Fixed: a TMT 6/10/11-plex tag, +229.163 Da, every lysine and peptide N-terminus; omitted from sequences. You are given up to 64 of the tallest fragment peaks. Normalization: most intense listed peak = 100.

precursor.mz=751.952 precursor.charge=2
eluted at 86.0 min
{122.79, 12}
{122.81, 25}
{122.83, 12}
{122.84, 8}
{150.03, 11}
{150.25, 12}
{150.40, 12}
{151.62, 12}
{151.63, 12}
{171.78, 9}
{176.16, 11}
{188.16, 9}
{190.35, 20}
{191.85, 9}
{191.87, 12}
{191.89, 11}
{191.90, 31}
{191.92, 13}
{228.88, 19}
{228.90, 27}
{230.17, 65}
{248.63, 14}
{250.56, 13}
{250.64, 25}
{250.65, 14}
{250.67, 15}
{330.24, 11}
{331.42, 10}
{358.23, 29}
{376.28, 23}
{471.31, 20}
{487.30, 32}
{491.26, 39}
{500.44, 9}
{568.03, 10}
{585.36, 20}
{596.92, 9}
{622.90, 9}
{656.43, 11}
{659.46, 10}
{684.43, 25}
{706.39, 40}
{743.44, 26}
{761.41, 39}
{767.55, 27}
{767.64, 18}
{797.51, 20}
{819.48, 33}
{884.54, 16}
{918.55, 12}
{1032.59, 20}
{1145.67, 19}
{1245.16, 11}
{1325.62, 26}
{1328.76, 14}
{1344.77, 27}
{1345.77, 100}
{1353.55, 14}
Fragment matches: 230.17 (cleaved tag), 330.24 (a1), 358.23 (b1), 376.28 (y1), 471.31 (b2), 585.36 (b3), 656.43 (a4), 684.43 (b4), 706.39 (y5), 743.44 (prec-NH3^2), 797.51 (b5), 819.48 (y6), 884.54 (b6), 918.55 (y7), 1032.59 (y8), 1145.67 (y9)
Putative IDs:
1. QLNVLSGGEK [secure, 99%]
Modifications: only the fixed ones
Elemental formula: C60[13C]8H117N15[15N]2O20
Theoretical neutral mass: 1501.8870 Da
Matched intensity: 33%
Measured neutral mass: 1501.889 Da
Stretches of unproven order: G7-E9

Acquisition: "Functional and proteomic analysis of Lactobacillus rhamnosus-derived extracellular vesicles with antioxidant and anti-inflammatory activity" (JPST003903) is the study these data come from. Biological source: Lacticaseibacillus rhamnosus. Sample conditions: strain: BS-Pro-8 (KCTC 15876BP); material: bacterial vesicles (extracellular vesicles and cell-derived vesicles, pooled); method: TMT 6-plex, nano-LC C18, Orbitrap Exploris 480; tmt channels: extracellular vesicles and cell-derived vesicles. Peptides were produced with trypsin as the protease. The fragmentation method was HCD.